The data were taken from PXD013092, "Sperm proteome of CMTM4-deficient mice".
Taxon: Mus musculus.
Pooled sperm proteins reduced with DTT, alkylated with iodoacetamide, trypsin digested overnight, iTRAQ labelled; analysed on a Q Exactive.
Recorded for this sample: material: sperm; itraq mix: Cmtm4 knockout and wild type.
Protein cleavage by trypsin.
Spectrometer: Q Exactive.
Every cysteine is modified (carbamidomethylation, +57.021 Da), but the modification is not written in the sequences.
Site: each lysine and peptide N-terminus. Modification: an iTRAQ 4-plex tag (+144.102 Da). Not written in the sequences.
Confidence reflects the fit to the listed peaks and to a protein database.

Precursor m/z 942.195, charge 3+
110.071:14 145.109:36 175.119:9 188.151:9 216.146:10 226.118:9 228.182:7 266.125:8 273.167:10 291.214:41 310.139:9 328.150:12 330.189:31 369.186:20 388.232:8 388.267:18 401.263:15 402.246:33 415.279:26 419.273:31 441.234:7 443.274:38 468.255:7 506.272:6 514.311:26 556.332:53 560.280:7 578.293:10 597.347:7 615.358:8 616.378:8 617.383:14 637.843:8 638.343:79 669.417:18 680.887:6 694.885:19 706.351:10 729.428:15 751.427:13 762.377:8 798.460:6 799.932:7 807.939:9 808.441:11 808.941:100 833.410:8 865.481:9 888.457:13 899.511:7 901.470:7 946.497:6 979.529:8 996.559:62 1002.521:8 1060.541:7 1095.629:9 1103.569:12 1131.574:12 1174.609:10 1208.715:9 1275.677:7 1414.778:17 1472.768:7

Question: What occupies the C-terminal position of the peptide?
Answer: Lysine, i.e. K.

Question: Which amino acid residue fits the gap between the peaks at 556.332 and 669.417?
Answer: The spacing comes out at 113.085. That corresponds to leucine or isoleucine (L/I), residue mass 113.084.

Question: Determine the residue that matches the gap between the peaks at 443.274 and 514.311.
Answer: The spacing comes out at 71.037. That corresponds to alanine (A), residue mass 71.037.

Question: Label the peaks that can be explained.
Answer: 291.214 = y1 | 419.273 = y2 | 556.332 = y3 | 669.417 = y4 | 798.460 = y5 | 899.511 = y6 | 996.559 = y7 | 1095.629 = y8 | 1208.715 = y9 | 216.146 = b1 | 273.167 = b2 | 330.189 = b3 | 443.274 = b4 | 514.311 = b5 | 615.358 = b6 | 888.457 = b9 | 1275.677 = b11 | 638.343 = b11++ | 694.885 = b12++ | 751.427 = b13++ | 808.941 = b14++ | 865.481 = b15++ | 401.263 = y2-H2O | 402.246 = y2-NH3 | 979.529 = y7-NH3 | 597.347 = b6-H2O | 799.932 = b14-H2O++ | 188.151 = a1 | 415.279 = a4 | 266.125 = internal-HQ | 310.139 = internal-PTE-H2O | 328.150 = internal-PTE | 388.232 = internal-DK | 441.234 = internal-PTEI | 560.280 = internal-GDKD | 578.293 = internal-PTEIH | 706.351 = internal-PTEIHQ | 110.071 = immonium H | 145.109 = intact tag

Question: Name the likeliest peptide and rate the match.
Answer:
* AGGLATTGDKDILDIVPTEIHQK [0.99]

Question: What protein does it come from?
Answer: Fructose-1,6-bisphosphatase 1 (Fbp1, Q9QXD6), residues 292 to 314 (other genes whose proteins hold it: 1).

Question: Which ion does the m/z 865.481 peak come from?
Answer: The m/z 865.481 peak is b15++, meaning the first 15 residues (AGGLATTGDKDILDI), charge 2+.

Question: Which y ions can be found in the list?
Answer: y1, y2, y3, y4, y5, y6, y7, y8 and y9.

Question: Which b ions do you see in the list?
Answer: b1, b2, b3, b4, b5, b6, b9, b11, b12, b13, b14 and b15.